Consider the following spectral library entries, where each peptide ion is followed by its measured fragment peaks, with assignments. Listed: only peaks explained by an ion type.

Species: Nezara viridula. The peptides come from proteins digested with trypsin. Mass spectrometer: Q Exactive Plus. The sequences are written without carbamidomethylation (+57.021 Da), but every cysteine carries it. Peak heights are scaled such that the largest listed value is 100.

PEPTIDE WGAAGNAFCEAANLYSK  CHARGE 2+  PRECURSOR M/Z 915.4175
1444.65 (rel. 64) y13, 1387.62 (rel. 25) y12, 1273.58 (rel. 49) y11, 1202.55 (rel. 100) y10, 1055.48 (rel. 79) y9
1038.46 (rel. 8) y9-NH3, 935.38 (rel. 6) b9, 906.90 (rel. 25) precursor-NH3^2, 895.45 (rel. 40) y8, 775.35 (rel. 6) b8
766.41 (rel. 29) y7, 758.32 (rel. 9) b8-NH3, 695.37 (rel. 28) y6, 628.28 (rel. 17) b7, 624.33 (rel. 38) y5
611.25 (rel. 30) b7-NH3, 557.24 (rel. 6) b6, 540.22 (rel. 60) b6-NH3, 510.29 (rel. 32) y4, 443.20 (rel. 7) b5
415.21 (rel. 8) a5, 397.21 (rel. 39) y3, 386.18 (rel. 24) b4, 358.19 (rel. 6) a4, 315.14 (rel. 99) b3
314.14 (rel. 6) int AAGN, 244.11 (rel. 57) b2, 243.11 (rel. 20) int AGN, 234.14 (rel. 44) y2, 228.13 (rel. 8) int NL
159.09 (rel. 46) imm(W), 147.11 (rel. 16) y1, 136.08 (rel. 16) imm(Y), 129.10 (rel. 17) y1-H2O
Probability correct: 99%

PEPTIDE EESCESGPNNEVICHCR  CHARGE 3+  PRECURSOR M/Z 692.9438
1087.47 (rel. 21) y8, 973.44 (rel. 29) y7, 909.87 (rel. 13) y15^2, 866.35 (rel. 11) y14^2, 844.39 (rel. 46) y6
786.34 (rel. 44) y13^2, 777.33 (rel. 52) y13-H2O^2, 745.33 (rel. 68) y5, 721.82 (rel. 100) y12^2, 713.31 (rel. 12) y12-NH3^2
678.30 (rel. 72) y11^2, 649.79 (rel. 49) y10^2, 641.27 (rel. 13) y10-NH3^2, 632.24 (rel. 80) y4, 472.21 (rel. 35) y3
377.11 (rel. 14) int ESC, 335.15 (rel. 23) y2, 328.11 (rel. 13) b3-H2O, 290.08 (rel. 13) int CE, 259.09 (rel. 31) b2
248.07 (rel. 13) int SC, 241.08 (rel. 40) b2-H2O, 231.10 (rel. 42) a2, 220.08 (rel. 7) int SC-CO, 175.12 (rel. 12) y1
Probability correct: 99%

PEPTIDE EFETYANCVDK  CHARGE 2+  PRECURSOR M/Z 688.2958
1099.47 (rel. 43) y9, 1081.45 (rel. 6) y9-H2O, 970.43 (rel. 60) y8, 869.38 (rel. 70) y7, 706.32 (rel. 100) y6
635.28 (rel. 43) y5, 618.25 (rel. 4) y5-NH3, 521.24 (rel. 22) y4, 489.20 (rel. 26) b4-H2O, 435.19 (rel. 4) y7^2
406.16 (rel. 5) b3, 388.15 (rel. 18) b3-H2O, 375.13 (rel. 3) int CVD, 361.21 (rel. 13) y3, 346.12 (rel. 6) int ANC
277.12 (rel. 25) b2, 275.08 (rel. 4) int NC, 265.12 (rel. 3) int TY, 262.14 (rel. 32) y2, 259.11 (rel. 50) b2-H2O
249.12 (rel. 94) a2, 237.12 (rel. 15) int TY-CO, 147.11 (rel. 11) y1, 136.08 (rel. 19) imm(Y), 130.09 (rel. 4) y1-NH3
129.10 (rel. 10) y1-H2O, 120.08 (rel. 37) imm(F), 102.06 (rel. 38) a1
Probability correct: 99%

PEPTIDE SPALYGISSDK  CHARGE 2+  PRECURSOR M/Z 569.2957
953.49 (rel. 8) y9, 882.45 (rel. 7) y8, 769.37 (rel. 16) y7, 606.31 (rel. 14) y6, 436.21 (rel. 5) y4
256.13 (rel. 15) b3, 185.09 (rel. 10) b2, 157.10 (rel. 11) a2, 147.11 (rel. 9) y1, 136.08 (rel. 6) imm(Y)
130.09 (rel. 5) y1-NH3, 129.10 (rel. 11) y1-H2O, 86.10 (rel. 100) imm(L/I), 84.08 (rel. 7) imm(K-NH3)
Probability correct: 99%